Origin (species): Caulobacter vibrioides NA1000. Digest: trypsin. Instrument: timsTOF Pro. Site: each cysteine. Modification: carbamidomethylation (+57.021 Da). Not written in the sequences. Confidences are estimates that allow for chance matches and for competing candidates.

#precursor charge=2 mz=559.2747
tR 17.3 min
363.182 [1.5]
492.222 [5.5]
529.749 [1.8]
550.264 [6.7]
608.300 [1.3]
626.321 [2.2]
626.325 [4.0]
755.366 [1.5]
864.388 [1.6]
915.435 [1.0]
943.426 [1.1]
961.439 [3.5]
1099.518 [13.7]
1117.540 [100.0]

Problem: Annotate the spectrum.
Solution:
y3: 363.182
y4: 492.222
y8: 864.388
y9: 961.439
b6: 626.325
b7: 755.366
b9: 943.426
a9: 915.435
prec-H2O^2: 550.264
prec: 1117.540

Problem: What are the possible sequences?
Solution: RPGLSDEGMR - secure

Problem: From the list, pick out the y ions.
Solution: y3, y4, y8 and y9.

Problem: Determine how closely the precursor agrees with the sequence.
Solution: The computed m/z is 559.2746; the error is therefore +0.2 ppm.

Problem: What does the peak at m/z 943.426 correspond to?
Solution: At m/z 943.426 the ion is b9, which denotes the first 9 residues (RPGLSDEGM), charge 1+.